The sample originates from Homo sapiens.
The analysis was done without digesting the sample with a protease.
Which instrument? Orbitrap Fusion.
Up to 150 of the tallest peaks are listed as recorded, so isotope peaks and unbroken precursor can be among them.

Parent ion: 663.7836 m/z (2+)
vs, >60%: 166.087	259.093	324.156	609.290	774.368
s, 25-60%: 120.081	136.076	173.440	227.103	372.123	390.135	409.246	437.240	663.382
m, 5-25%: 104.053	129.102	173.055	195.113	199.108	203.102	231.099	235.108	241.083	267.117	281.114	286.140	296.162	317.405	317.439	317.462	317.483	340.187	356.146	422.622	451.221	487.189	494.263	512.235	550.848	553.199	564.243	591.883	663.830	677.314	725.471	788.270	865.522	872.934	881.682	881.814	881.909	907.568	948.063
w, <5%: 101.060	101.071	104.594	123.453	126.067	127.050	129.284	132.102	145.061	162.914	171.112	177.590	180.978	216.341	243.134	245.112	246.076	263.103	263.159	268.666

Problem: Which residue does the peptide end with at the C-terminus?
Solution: Phenylalanine [F].

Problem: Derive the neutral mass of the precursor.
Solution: 1325.553 Da, the result of (m/z minus 1.00728) times 2.

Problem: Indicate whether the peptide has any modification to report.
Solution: Nope.

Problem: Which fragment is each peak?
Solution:
* 166.09 = y1 +F
* 281.11 = y2 +D
* 451.22 = y4 +IG
* 677.31 = y6 +PE
* 774.37 = y7 +P
* 259.09 = b2 +EE
* 390.14 = b3 +M
* 553.20 = b4 +Y
* 263.10 = y2-H2O
* 241.08 = b2-H2O
* 372.12 = b3-H2O
* 231.10 = a2
* 145.06 = internal-GD-CO
* 171.11 = internal-IG
* 173.06 = internal-GD
* 195.11 = internal-PP
* 199.11 = internal-PE-CO
* 227.10 = internal-PE
* 243.13 = internal-EI
* 286.14 = internal-IGD
* 324.16 = internal-PPE
* 340.19 = internal-PEI
* 437.24 = internal-PPEI
* 494.26 = internal-PPEIG
* 512.24 = internal-PEIGD
* 609.29 = internal-PPEIGD
* 104.05 = imm(M)
* 120.08 = imm(F)
* 136.08 = imm(Y)

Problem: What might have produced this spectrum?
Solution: EEMYPPEIGDF
Match confidence: 99%

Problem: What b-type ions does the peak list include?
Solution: b2, b3 and b4.